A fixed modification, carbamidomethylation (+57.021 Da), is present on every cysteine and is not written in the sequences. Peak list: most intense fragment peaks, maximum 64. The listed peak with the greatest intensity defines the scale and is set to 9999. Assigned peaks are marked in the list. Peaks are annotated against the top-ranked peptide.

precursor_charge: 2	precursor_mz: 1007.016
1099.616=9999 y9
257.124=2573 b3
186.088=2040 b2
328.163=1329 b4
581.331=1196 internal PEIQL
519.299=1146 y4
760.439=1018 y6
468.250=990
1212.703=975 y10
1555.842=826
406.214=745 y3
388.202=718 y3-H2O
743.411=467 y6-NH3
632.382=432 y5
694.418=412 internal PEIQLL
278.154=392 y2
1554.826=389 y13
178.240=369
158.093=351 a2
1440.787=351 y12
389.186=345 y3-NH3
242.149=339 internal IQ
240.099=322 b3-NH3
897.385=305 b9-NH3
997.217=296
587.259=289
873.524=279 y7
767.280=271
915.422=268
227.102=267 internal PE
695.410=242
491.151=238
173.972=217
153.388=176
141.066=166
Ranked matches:
  NAAAMNNNLPEIQLLQMK, 0.99
Modified residues: none | Molecular formula: C85H145N25O27S2 | Monoisotopic mass: 2012.0183 Da | Share of listed intensity explained: 86% | Bonds covered: 13 of 17 | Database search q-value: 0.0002 | Protein match: Mitochondrial inner membrane protein OXA1L (LOC113503518, A0A7E5WLX1) | Precursor neutral mass: 2012.017 Da

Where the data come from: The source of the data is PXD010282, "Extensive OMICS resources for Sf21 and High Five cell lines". Species listed for the study: Spodoptera frugiperda and Trichoplusia ni. Sample conditions: strain: High Five; material: cells; extract: tryptic peptides, high pH reversed-phase prefractionated; method: MaxQuant Andromeda peak list, HCD FTMS. Digestion protease: trypsin. Fragments with a clear isotope pattern were recalculated as singly charged ions.